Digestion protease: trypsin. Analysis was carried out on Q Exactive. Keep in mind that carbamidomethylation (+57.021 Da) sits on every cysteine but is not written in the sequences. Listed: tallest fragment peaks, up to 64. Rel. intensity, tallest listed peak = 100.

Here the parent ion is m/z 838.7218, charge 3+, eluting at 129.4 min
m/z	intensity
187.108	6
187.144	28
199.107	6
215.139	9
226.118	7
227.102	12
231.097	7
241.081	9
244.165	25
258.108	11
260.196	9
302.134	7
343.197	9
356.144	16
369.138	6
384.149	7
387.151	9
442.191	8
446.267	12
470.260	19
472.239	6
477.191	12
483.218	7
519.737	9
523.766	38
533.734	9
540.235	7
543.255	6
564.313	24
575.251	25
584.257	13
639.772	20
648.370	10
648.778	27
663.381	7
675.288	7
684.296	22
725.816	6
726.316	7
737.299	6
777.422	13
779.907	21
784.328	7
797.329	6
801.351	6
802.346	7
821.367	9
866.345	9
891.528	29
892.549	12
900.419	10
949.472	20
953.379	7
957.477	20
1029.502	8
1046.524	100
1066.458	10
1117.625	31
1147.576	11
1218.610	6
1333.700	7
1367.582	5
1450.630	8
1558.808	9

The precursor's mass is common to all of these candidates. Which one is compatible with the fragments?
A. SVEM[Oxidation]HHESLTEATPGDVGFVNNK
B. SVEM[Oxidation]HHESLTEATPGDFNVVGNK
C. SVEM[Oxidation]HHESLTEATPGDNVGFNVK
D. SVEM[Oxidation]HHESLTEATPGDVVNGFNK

C
Matches among the b and y ions: 17 for A, 17 for B, 19 for C and 17 for D.

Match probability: 99%
Identified fragments: 564.313 [y5]; 663.381 [y6]; 777.422 [y7]; 949.472 [y9]; 1046.524 [y10]; 523.766 [y10 2+]; 1147.576 [y11]; 1218.610 [y12]; 187.108 [b2]; 737.299 [b6]; 866.345 [b7]; 953.379 [b8]; 477.191 [b8 2+]; 1066.458 [b9]; 533.734 [b9 2+]; 584.257 [b10 2+]; 648.778 [b11 2+]; 1367.582 [b12]; 684.296 [b12 2+]; 343.197 [y3-NH3]; 1029.502 [y10-NH3]; 802.346 [b7-CH4SO]; 575.251 [b10-H2O 2+]; 639.772 [b11-H2O 2+]; 675.288 [b12-H2O 2+]; 1450.630 [b13-H2O]; 725.816 [b13-H2O 2+]; 199.107 [int(TP)]; 231.097 [int(TE)]; 302.134 [int(TEA)]; 384.149 [int(PGDN)]; 483.218 [int(PGDNV)]; 726.316 [b13-H2O 2+ iso1]
Likely interfering peptide: TLQEEPEEPQSEPEPPKVPEPK (3+), giving 215.139 [b2]; 244.165 [y2]; 470.260 [y4]; 472.239 [b4]; 891.528 [y8]; 1117.625 [y10]; 1333.700 [y12]; 1558.808 [y14]